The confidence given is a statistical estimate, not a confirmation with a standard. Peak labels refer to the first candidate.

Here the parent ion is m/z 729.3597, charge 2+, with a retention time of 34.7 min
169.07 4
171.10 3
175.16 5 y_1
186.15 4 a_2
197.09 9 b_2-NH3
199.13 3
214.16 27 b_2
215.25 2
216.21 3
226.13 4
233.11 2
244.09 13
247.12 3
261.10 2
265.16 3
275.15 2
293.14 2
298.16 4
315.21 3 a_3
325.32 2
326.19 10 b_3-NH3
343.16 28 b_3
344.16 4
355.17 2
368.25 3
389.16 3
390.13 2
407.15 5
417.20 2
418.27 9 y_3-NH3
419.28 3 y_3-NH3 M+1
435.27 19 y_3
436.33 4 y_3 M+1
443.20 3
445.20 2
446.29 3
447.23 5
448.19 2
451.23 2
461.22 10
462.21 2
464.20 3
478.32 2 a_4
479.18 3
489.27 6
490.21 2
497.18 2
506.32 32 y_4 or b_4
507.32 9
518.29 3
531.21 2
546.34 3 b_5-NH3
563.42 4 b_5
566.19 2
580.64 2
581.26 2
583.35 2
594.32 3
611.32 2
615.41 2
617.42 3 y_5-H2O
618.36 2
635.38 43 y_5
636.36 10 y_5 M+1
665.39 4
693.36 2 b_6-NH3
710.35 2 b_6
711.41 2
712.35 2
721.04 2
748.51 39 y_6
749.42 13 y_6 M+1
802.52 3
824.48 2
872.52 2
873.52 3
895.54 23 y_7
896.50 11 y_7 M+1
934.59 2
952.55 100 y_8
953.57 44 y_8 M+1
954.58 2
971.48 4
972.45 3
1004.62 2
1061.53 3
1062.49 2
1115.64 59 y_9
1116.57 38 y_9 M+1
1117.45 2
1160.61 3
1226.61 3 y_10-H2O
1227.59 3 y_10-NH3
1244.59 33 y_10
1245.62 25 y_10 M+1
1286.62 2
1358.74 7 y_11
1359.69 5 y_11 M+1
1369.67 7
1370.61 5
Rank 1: VNEYGFIEAPYR - 99%
Modifications: none | Molecular formula: C68H96N16O20 | Cleavages seen: 9 of 11

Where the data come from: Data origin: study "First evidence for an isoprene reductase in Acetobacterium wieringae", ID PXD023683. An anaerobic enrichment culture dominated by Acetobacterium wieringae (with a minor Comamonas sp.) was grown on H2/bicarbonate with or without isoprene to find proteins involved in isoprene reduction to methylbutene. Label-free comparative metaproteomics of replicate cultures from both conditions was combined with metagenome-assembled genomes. Recorded for this sample: organism: enrichment culture (Acetobacterium wieringae and Comamonas sp.); material: cells; medium: H2/bicarbonate minimal medium; treatment: isoprene; time: 10 days. Digested with trypsin. Instrument used: Orbitrap Fusion Lumos. Fragmentation used: HCD. Low-resolution MS/MS; allow 0.5 m/z on fragment masses.